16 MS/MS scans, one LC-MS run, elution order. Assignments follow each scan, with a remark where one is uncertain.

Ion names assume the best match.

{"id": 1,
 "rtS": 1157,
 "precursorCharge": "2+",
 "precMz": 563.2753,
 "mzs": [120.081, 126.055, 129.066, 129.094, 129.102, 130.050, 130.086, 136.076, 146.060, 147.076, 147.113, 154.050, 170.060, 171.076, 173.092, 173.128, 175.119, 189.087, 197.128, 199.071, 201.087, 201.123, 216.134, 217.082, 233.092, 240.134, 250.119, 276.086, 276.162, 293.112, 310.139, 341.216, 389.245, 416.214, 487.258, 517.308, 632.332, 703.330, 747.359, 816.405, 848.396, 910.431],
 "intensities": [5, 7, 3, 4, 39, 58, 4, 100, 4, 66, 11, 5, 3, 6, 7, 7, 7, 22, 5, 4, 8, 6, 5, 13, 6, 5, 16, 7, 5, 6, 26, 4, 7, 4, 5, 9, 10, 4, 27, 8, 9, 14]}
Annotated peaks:
- y1, 147.076
- y2, 310.139
- y8, 910.431
- b2, 216.134
- b4, 416.214
- b5, 487.258
- b7, 703.330
- b8, 816.405
- y1-H2O, 129.066
- y1-NH3, 130.050
- y2-NH3, 293.112
- AE-CO internal, 173.092
- SL-CO internal, 173.128
- ES-CO internal, 189.087
- ES-H2O internal, 199.071
- AE internal, 201.087
- SL internal, 201.123
- ES internal, 217.082
- immonium Y, 136.076
Leading candidate: SKAEAESLYQ (99%)

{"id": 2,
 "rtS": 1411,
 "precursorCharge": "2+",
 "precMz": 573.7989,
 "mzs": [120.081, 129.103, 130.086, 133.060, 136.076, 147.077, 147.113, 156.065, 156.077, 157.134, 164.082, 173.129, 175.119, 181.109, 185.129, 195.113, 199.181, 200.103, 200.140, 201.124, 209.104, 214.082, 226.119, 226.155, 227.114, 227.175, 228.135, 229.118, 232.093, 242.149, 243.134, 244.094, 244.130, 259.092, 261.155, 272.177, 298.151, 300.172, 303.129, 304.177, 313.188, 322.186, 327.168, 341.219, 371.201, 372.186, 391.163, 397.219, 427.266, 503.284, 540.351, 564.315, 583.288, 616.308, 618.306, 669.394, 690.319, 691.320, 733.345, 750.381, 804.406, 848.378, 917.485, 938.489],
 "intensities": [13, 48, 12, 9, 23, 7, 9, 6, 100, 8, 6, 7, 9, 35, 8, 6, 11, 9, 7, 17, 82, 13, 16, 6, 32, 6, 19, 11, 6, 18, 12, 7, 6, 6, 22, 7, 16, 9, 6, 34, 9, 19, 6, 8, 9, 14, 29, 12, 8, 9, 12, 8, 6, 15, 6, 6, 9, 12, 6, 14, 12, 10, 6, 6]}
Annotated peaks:
- y1, 156.077
- y2, 227.114
- y3, 298.151
- y4, 397.219
- y6, 583.288
- y9, 938.489
- b2, 209.104
- b3, 322.186
- b5, 564.315
- b7, 750.381
- b3-H2O, 304.177
- a2, 181.109
- VAA internal, 242.149
Leading candidate: HALLEADVAAH (99%)

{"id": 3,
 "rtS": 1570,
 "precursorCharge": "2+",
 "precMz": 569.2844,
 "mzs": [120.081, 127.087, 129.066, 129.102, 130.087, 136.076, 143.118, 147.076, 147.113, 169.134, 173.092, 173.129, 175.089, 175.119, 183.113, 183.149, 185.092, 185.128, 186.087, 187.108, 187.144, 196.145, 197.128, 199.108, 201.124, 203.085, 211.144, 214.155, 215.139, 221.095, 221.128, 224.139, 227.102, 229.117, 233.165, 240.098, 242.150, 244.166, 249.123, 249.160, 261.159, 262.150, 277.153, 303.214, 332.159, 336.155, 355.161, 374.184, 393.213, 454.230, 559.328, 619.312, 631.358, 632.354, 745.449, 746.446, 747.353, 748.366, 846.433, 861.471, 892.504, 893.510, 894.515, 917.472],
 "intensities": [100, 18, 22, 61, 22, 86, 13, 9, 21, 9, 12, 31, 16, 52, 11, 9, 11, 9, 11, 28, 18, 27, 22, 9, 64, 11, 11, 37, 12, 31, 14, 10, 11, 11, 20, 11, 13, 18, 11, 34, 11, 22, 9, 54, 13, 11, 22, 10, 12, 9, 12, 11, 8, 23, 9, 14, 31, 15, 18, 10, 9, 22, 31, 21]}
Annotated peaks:
- y2, 221.095
- b3, 393.213
- b5, 619.312
- b6²⁺, 374.184
- b7, 846.433
- b8, 917.472
- y2-H2O, 203.085
- immonium Y, 136.076
Leading candidate: KYTPEQVAMA (75%); else other (25%)

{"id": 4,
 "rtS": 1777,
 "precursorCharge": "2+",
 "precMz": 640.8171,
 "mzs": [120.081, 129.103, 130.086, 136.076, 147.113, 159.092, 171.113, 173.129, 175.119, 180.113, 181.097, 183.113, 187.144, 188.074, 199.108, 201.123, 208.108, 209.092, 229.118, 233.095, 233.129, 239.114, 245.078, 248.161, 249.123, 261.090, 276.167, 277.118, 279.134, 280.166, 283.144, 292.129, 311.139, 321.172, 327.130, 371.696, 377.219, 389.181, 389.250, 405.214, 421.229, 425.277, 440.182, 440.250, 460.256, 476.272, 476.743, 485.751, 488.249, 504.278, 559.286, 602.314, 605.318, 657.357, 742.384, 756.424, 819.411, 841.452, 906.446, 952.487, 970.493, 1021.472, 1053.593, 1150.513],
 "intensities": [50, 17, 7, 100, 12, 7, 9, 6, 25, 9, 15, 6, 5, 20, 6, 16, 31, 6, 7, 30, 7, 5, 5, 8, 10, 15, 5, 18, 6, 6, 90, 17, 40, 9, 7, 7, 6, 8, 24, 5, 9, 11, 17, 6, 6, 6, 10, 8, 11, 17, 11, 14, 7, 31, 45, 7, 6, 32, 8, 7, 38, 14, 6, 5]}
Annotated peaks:
- y1, 175.119
- y2, 276.167
- y3, 389.250
- y4, 504.278
- y5²⁺, 321.172
- y6, 742.384
- y6²⁺, 371.696
- y7, 841.452
- y7²⁺, 421.229
- y8, 970.493
- y8²⁺, 485.751
- y9²⁺, 559.286
- b2, 311.139
- b3, 440.182
- b6²⁺, 389.181
- y8-H2O, 952.487
- y8-H2O²⁺, 476.743
- a2, 283.144
- VT-CO internal, 173.129
- VT-H2O internal, 183.113
- VT internal, 201.123
- EV internal, 229.118
- TH internal, 239.114
- FE-CO internal, 249.123
- FE internal, 277.118
- immonium F, 120.081
- immonium Y, 136.076
Leading candidate: YFEVTHDITR (99%)

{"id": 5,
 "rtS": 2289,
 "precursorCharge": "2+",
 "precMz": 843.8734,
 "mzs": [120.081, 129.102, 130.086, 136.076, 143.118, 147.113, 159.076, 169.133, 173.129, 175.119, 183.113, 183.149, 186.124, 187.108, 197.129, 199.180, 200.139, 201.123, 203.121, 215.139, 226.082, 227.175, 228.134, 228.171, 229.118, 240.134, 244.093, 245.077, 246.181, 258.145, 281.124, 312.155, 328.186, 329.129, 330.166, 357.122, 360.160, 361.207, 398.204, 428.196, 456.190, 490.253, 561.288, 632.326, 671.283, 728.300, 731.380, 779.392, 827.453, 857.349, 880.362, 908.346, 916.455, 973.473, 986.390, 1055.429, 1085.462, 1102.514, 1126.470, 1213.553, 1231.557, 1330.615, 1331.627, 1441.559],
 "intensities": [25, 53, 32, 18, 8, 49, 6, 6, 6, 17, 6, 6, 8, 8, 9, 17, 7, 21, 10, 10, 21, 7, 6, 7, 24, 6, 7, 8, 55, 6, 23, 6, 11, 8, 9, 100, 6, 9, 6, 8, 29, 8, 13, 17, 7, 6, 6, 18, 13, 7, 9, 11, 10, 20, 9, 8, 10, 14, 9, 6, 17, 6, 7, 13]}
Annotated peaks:
- y1, 147.113
- y2, 246.181
- y3, 361.207
- y4, 490.253
- y5, 561.288
- y6, 632.326
- y7, 779.392
- y8, 916.455
- y9, 973.473
- y10, 1102.514
- y11, 1231.557
- y12, 1330.615
- b3, 226.082
- b4, 357.122
- b5, 456.190
- b9, 908.346
- b10, 1055.429
- b11, 1126.470
- b14, 1441.559
- y1-H2O, 129.102
- y1-NH3, 130.086
- y2-H2O, 228.171
- y11-H2O, 1213.553
- a4, 329.129
- a5, 428.196
- a9, 880.362
- VE-CO internal, 201.123
- VE internal, 229.118
- ED internal, 245.077
- MVE internal, 360.160
- immonium F, 120.081
- y12 13C, 1331.627
Leading candidate: GN(-nh3)AMVEEGHFAAEDVK (70%); else other (30%)

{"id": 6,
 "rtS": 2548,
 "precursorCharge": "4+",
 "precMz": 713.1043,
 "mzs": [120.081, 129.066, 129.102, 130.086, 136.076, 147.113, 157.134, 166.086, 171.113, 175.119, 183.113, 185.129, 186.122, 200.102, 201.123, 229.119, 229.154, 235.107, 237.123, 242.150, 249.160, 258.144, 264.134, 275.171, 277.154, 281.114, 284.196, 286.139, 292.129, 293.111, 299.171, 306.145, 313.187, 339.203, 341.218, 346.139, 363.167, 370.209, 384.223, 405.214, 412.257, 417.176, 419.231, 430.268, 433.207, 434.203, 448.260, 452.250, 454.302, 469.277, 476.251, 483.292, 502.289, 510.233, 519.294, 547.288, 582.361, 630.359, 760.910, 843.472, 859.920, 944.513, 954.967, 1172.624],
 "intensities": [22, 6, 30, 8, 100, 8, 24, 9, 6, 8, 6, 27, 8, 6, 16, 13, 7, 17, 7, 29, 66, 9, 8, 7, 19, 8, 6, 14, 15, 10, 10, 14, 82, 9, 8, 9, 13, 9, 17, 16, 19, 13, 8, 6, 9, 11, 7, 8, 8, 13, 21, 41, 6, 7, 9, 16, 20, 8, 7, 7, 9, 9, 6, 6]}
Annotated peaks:
- y1, 147.113
- y2, 275.171
- y5, 630.359
- y7, 843.472
- y8, 944.513
- y10, 1172.624
- y13²⁺, 760.910
- y17²⁺, 954.967
- b2, 277.154
- y1-H2O, 129.102
- y1-NH3, 130.086
- y2-NH3, 258.144
- a2, 249.160
- VEG internal, 286.139
- immonium Y, 136.076
Leading candidate: LYEVEGHLASDDYGKDLTNVQNLQK (90%)

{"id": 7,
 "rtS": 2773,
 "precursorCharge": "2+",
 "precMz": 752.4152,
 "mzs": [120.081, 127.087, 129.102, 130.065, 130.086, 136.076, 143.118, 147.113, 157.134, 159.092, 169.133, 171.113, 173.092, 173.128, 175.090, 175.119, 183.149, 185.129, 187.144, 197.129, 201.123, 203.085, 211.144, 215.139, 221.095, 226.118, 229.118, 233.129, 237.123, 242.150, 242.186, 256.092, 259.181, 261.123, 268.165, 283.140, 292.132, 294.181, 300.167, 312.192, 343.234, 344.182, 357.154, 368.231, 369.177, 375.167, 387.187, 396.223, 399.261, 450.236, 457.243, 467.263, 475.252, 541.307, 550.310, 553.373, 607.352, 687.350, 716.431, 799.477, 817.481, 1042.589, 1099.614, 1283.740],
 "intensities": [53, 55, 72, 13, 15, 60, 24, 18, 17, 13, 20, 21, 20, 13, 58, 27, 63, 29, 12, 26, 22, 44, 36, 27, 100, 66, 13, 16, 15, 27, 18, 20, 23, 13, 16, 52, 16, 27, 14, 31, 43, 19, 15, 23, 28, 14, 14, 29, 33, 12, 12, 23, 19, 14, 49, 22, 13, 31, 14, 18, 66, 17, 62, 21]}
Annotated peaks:
- y2, 221.095
- y3, 292.132
- y7, 687.350
- b2, 242.186
- b3, 343.234
- b5, 553.373
- b7, 817.481
- b9, 1042.589
- b10, 1099.614
- b10²⁺, 550.310
- b12, 1283.740
- y2-H2O, 203.085
- b7-H2O, 799.477
- b10-H2O²⁺, 541.307
- GLA internal, 242.150
- PQG internal, 283.140
- LTP-H2O internal, 294.181
- LTP internal, 312.192
- PQGL internal, 396.223
- PQGLA internal, 467.263
- PITY internal, 475.252
- immonium Y, 136.076
Leading candidate: KLTPITYPQGLAMA (98%)

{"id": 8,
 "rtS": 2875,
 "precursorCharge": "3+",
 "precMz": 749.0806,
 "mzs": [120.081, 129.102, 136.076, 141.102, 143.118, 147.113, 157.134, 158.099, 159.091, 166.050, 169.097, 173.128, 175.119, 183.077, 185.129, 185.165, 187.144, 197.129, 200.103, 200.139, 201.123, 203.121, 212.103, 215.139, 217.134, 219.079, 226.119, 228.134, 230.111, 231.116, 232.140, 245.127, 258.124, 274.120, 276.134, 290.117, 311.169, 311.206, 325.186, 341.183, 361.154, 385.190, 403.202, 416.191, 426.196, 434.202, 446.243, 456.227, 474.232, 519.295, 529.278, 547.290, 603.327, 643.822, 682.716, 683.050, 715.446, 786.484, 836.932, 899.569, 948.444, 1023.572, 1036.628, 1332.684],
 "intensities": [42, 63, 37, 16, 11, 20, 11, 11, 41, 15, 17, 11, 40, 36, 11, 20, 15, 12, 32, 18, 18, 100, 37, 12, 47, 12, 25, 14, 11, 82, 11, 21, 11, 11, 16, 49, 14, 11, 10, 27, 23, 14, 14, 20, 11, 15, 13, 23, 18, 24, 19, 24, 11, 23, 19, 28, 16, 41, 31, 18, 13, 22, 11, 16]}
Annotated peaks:
- y1, 175.119
- y6, 715.446
- y7, 786.484
- y8, 899.569
- y9, 1036.628
- y18²⁺, 1023.572
- y18³⁺, 682.716
- b2, 200.103
- b2-NH3, 183.077
- y18³⁺ 13C, 683.050
Leading candidate: AQPNVDKLVEDHLAVQSLIR (90%)

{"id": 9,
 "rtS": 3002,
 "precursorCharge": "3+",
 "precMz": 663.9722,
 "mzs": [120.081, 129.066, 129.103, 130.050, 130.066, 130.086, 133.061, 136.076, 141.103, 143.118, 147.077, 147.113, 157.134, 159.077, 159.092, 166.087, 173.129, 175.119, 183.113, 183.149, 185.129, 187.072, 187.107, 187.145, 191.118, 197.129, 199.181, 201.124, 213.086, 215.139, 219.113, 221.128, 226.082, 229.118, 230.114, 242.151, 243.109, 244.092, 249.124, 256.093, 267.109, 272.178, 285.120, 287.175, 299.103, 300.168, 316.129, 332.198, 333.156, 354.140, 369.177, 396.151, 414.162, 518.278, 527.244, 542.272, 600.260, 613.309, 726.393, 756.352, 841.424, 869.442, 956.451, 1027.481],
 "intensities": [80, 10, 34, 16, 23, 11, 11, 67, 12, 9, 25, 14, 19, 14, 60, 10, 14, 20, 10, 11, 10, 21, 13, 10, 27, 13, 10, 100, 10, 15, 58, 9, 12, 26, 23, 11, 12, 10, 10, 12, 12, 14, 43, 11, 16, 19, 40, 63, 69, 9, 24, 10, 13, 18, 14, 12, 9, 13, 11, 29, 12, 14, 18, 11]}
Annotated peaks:
- y2, 285.120
- y3, 414.162
- y4, 527.244
- y6, 756.352
- y7, 869.442
- b2, 229.118
- b5, 600.260
- y1-H2O, 130.050
- y2-H2O, 267.109
- y3-H2O, 396.151
- a2, 201.124
- immonium Y, 136.076
Leading candidate: DIENQYETQITQIEHE (90%)

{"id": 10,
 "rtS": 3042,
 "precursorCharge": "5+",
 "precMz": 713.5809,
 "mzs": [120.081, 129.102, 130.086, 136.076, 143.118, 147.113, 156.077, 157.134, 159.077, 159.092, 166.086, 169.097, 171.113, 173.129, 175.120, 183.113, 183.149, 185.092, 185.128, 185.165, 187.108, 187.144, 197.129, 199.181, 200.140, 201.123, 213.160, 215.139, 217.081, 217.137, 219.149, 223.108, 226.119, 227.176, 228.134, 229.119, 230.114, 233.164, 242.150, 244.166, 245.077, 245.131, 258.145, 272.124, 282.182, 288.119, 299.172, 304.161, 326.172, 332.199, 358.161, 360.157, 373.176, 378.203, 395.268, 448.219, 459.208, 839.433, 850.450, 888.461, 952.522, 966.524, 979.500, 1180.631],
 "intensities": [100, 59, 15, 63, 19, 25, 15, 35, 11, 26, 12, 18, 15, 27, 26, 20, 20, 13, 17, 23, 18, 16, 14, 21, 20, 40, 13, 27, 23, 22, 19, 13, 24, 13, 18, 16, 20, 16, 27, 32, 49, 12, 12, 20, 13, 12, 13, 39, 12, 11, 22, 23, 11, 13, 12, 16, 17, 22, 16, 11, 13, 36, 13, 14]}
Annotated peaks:
- y1, 147.113
- y2, 244.166
- y23³⁺, 850.450
- b3, 272.124
- b4, 373.176
- y1-H2O, 129.102
- y1-NH3, 130.086
- immonium F, 120.081
- immonium W, 159.092
Leading candidate: GDVTTQVALQPALKFNGGGHINHTIFWTNLSPK selected as M+2 (30%); else other (70%)

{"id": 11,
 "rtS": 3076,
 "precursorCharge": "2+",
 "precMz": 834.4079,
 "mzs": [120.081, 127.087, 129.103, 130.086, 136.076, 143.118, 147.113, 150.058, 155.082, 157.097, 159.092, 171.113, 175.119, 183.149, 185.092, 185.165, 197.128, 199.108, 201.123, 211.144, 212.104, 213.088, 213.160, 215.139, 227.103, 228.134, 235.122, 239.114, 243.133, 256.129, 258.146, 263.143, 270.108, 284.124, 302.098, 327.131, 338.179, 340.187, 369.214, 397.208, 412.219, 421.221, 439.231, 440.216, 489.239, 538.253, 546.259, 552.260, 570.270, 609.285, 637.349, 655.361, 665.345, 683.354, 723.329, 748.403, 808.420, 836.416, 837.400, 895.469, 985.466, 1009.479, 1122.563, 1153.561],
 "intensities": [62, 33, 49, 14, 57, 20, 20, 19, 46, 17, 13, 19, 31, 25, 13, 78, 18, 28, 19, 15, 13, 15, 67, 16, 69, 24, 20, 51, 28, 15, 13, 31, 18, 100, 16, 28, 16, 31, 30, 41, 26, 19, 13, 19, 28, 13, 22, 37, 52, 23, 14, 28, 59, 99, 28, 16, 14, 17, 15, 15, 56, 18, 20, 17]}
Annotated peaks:
- y1, 150.058
- y2, 263.143
- y4, 489.239
- y5, 546.259
- y10, 985.466
- b2, 239.114
- b3, 338.179
- b4, 439.231
- b5, 570.270
- b6, 683.354
- b10, 1009.479
- b11, 1122.563
- b4-H2O, 421.221
- b5-H2O, 552.260
- b6-H2O, 665.345
- a6, 655.361
- GIG internal, 228.134
- PGD internal, 270.108
- GPE internal, 284.124
- PGDG internal, 327.131
- PEL internal, 340.187
- IGPE internal, 397.208
- PGDGI internal, 440.216
Leading candidate: HTVTMIPGDGIGPELM (99%)

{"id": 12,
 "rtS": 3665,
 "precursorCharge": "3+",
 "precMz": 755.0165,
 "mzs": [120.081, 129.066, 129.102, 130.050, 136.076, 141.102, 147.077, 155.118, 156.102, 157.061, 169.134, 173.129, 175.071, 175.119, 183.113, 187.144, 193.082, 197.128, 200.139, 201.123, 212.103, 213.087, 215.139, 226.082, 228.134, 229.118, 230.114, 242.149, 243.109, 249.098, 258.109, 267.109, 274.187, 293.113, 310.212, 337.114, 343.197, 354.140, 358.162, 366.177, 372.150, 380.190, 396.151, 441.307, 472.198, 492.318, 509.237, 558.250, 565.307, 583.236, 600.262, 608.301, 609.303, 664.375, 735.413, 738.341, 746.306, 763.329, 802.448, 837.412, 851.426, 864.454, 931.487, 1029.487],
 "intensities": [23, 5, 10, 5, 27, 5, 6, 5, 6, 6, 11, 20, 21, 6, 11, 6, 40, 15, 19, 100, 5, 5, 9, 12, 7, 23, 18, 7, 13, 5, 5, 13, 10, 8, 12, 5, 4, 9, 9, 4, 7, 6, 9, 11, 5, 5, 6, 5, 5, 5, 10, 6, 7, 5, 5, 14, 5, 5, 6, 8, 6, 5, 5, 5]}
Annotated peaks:
- y2, 193.082
- y5, 558.250
- y9, 1029.487
- b2, 229.118
- b3, 358.162
- b4, 472.198
- b5, 600.262
- b6, 763.329
- y2-H2O, 175.071
- b5-NH3, 583.236
- b6-NH3, 746.306
- a2, 201.123
- TQI internal, 343.197
- ENQ-H2O internal, 354.140
- HEV internal, 366.177
- ENQ internal, 372.150
- IEH internal, 380.190
- EHE internal, 396.151
- IEHE internal, 509.237
- immonium Y, 136.076
Leading candidate: DIENQYETQITQIEHEVSS (90%)

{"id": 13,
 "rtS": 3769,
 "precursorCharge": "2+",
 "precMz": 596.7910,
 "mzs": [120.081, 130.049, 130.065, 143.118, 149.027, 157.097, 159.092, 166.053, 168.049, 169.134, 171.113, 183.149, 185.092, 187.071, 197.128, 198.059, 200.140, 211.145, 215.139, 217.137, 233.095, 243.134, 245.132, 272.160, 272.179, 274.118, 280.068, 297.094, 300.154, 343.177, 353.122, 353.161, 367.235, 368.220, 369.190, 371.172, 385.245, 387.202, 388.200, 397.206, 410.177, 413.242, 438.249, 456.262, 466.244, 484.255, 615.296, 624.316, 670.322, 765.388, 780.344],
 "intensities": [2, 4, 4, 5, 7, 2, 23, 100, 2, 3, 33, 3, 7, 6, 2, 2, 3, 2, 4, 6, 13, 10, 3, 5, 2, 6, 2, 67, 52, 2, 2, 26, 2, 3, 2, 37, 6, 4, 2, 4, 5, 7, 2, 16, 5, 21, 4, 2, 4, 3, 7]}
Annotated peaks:
- y1, 166.053
- y2, 297.094
- y3, 410.177
- y6, 780.344
- b2, 171.113
- b3, 300.154
- b4, 413.242
- y2-CH4SO, 233.095
- b7-H2O, 765.388
- a2, 143.118
- a3, 272.160
- a4, 385.245
- PS-CO internal, 157.097
- LP-CO internal, 183.149
- PS internal, 185.092
- GE internal, 187.071
- LP internal, 211.145
- EL-CO internal, 215.139
- IM-CO internal, 217.137
- EL internal, 243.134
- IM internal, 245.132
- SW internal, 274.118
- PSW-H2O internal, 353.161
- SWI-H2O internal, 369.190
- PSW internal, 371.172
- SWI internal, 387.202
- GELP internal, 397.206
- LPSW internal, 484.255
- PSWIM internal, 615.296
- immonium W, 159.092
Leading candidate: LGELPSWIMM(ox) (98%)

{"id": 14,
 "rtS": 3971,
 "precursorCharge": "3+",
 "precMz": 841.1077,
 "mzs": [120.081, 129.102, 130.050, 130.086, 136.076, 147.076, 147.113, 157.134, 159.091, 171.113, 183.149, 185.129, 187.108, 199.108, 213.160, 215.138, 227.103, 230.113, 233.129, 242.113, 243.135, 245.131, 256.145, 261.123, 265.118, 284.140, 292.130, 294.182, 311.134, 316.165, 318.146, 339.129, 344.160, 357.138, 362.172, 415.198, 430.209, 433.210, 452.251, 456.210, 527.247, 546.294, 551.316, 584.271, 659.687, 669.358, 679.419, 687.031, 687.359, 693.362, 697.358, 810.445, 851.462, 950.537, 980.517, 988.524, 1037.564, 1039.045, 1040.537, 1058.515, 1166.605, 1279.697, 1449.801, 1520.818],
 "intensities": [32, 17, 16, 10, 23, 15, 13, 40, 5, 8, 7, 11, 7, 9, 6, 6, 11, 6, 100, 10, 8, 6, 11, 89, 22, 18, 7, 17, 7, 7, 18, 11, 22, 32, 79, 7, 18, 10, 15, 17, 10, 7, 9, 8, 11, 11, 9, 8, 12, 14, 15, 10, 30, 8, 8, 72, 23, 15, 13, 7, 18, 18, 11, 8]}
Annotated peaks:
- y1, 147.113
- y2, 294.182
- y4, 452.251
- y5, 551.316
- y6, 679.419
- y8, 851.462
- y9, 950.537
- y10, 1037.564
- y11, 1166.605
- y12, 1279.697
- y14, 1449.801
- y15, 1520.818
- y16²⁺, 810.445
- y20²⁺, 988.524
- y21²⁺, 1039.045
- b2, 185.129
- b5, 546.294
- y1-H2O, 129.102
- y1-NH3, 130.086
- a2, 157.134
- PGS internal, 242.113
- PYT-H2O internal, 344.160
- PGSD internal, 357.138
- PYT internal, 362.172
- PGSDV internal, 456.210
- PGSDVA internal, 527.247
- immonium F, 120.081
- immonium Y, 136.076
Leading candidate: ALPYTPGSDVAGIIESVGDKVSAFK (99%)

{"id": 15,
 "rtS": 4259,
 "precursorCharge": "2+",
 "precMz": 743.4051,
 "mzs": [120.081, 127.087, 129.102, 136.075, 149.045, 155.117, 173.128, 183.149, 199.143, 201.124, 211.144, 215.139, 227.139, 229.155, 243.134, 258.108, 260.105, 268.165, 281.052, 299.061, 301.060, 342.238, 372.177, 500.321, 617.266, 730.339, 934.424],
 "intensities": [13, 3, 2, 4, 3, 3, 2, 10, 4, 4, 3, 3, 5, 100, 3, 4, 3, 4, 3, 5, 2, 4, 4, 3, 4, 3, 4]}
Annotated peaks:
- y2, 229.155
- y3, 342.238
- b5, 617.266
- b6, 730.339
- b8, 934.424
- y2-H2O, 211.144
- EI-CO internal, 215.139
- EI internal, 243.134
- QE internal, 258.108
- MQ internal, 260.105
- GPI internal, 268.165
- EEI internal, 372.177
- immonium F, 120.081
Leading candidate: VMQEEIFGPILPI (90%)

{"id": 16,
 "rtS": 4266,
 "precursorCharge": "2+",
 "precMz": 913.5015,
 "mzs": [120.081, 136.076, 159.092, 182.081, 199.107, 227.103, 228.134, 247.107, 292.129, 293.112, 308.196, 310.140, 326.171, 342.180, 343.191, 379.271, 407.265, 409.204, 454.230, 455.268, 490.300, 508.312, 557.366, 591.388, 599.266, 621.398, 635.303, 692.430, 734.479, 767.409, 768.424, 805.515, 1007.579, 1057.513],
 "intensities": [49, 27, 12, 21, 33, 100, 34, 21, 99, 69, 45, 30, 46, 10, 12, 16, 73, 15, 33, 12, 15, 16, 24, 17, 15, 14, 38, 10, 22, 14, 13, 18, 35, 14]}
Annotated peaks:
- y1, 182.081
- y2, 310.140
- y3, 409.204
- y5, 635.303
- b6, 591.388
- b7, 692.430
- b8, 805.515
- y2-H2O, 292.129
- y2-NH3, 293.112
- PPL internal, 308.196
- PEV internal, 326.171
- PPLV internal, 407.265
- PEVQ internal, 454.230
- PPLVT internal, 508.312
- PPLVTL internal, 621.398
- immonium Y, 136.076
Leading candidate: LAPPLVTLLSGEPEVQY (90%)

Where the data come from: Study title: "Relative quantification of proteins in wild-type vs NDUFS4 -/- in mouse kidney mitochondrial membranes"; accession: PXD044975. Sample source (organism): Mus musculus. Kidney mitochondrial membranes (20 µg) digested with trypsin in 0.5% deoxycholate for 48 h; deoxycholate removed by ethyl acetate extraction; nano C18 reverse-phase LC, 84 min gradient; Q Exactive Plus, HCD top-10 DDA, label-free. Experimental condition: material: kidney mitochondrial membranes; genotype: Ndufs4 knockout (-/-); health: Leigh syndrome model; time: age 4-5 weeks. Digestion was done with trypsin. The peptide ions were fragmented by HCD.